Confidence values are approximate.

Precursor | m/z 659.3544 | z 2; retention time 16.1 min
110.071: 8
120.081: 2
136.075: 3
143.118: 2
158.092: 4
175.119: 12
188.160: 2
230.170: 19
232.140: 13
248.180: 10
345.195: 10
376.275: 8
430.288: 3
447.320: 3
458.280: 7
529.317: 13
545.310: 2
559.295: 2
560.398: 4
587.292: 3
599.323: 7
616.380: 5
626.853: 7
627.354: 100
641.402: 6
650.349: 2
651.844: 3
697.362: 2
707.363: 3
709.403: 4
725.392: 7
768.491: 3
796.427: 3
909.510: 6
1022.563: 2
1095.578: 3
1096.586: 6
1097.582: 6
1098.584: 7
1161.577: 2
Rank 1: (tmt)-DLAPM(ox)IAEGR [99%]
Molecular formula: C53[13C]4H97N14[15N]O18S
Share of listed intensity explained: 66%
Bonds covered: 5 of 9
Precursor neutral mass: 1316.694 Da
Residues whose order the peaks leave open: P4-E8
What each peak is:
175.119  y1
232.140  y2
345.195  b1
458.280  b2
529.317  b3
158.092  y1-NH3
725.392  y7-CH4SO
796.427  y8-CH4SO
909.510  y9-CH4SO
709.403  b5-CH4SO
1022.563  b8-CH4SO
430.288  a2
627.354  precursor-CH4SO++
650.349  precursor-H2O++
230.170  cleaved tag

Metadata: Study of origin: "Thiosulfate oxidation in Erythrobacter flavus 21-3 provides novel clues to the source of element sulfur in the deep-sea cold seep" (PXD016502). Sample from Qipengyuania flava. Proteins were subjected to digestion with trypsin. Data were collected with HCD fragmentation on Q Exactive Plus.